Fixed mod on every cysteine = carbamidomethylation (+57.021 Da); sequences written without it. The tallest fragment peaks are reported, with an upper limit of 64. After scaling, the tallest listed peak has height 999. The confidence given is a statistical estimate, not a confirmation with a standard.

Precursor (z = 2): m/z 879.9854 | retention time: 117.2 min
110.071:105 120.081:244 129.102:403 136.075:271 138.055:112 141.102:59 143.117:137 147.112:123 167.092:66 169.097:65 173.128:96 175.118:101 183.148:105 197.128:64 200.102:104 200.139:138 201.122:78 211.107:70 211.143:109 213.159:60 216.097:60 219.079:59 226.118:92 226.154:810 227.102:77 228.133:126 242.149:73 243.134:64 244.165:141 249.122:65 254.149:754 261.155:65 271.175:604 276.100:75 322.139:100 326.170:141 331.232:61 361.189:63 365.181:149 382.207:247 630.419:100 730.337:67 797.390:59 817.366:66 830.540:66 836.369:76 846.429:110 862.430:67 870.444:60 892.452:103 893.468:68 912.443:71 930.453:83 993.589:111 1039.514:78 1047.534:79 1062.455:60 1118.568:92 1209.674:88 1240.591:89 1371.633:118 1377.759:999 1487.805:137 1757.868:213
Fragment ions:
147.112,y1
331.232,y3
630.419,y6
830.540,y8
993.589,y9
1209.674,y11
1377.759,y13
254.149,b2
382.207,b3
129.102,y1-H2O
1487.805,y14-H2O
365.181,b3-NH3
226.154,a2
141.102,internal PA-CO
169.097,internal PA
173.128,internal TV-CO
201.122,internal TV
213.159,internal LV
226.118,internal QP
242.149,internal LQ
136.075,imm. Y
Interpretation: (+26)-NLQPASEYTVSLVAIK, probability 80%
Measured neutral mass: 1757.956 Da

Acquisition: Material from Homo sapiens was analysed. Recorded for this sample: strain: LN308 glioblastoma cell line; material: conditioned medium (secretome); medium: serum-free DMEM; extract: ethanol-precipitated proteins, tryptic digest. Enzyme: trypsin. Recorded on Q Exactive.